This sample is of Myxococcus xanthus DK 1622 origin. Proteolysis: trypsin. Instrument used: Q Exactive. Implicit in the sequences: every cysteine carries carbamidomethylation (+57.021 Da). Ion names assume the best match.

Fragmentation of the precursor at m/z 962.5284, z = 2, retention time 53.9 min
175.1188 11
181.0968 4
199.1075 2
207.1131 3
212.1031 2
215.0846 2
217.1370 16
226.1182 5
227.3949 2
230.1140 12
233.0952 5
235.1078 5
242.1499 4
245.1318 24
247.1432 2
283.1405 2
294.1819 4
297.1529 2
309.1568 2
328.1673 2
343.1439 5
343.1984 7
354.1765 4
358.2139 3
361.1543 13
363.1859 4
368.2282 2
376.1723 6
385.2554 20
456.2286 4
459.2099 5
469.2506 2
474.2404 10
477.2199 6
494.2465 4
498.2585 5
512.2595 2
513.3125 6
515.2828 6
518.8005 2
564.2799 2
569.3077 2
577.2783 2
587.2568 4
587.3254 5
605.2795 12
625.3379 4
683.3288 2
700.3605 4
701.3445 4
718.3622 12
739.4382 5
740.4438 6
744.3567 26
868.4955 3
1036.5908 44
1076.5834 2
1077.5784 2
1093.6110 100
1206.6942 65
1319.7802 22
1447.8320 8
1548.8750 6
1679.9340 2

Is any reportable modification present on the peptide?
None.

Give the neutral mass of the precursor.
1923.042 Da, from (m/z − 1.00728) × 2.

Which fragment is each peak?
y10 (1093.6110), y11 (1206.6942), y9 (1036.5908), b2 (245.1318), y12 (1319.7802), y3 (385.2554), a2 (217.1370), int. MTQ (361.1543), int. TQ (230.1140), b6 (718.3622), b5 (605.2795), y1 (175.1188), int. LMTQ (474.2404), y13 (1447.8320), int. TQI (343.1984), b3 (376.1723), y6 (740.4438), y4 (513.3125), y14 (1548.8750), b4 (477.2199), b4-18 (459.2099), int. MTQ-18 (343.1439), int. MT (233.0952), int. QP (226.1182), int. GPAQ (354.1765), int. QI (242.1499), y7 (868.4955), y3-17 (368.2282), y15 (1679.9340), int. MT-18 (215.0846), y10-17 13C (1077.5784), y10-17 (1076.5834), int. TQ-18 (212.1031), y9(2+) (518.8005)

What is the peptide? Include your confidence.
MLMTQIIGPAQNIQPIR
Certainty: 99%

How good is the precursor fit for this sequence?
The calculated m/z comes out at 962.5290, for an error of -0.6 ppm.

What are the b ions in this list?
b2, b3, b4, b5 and b6.

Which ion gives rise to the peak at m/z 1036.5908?
You are looking at y9 at m/z 1036.5908, which corresponds to the last 9 residues (PAQNIQPIR), charge 1+.

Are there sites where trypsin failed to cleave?
There are none.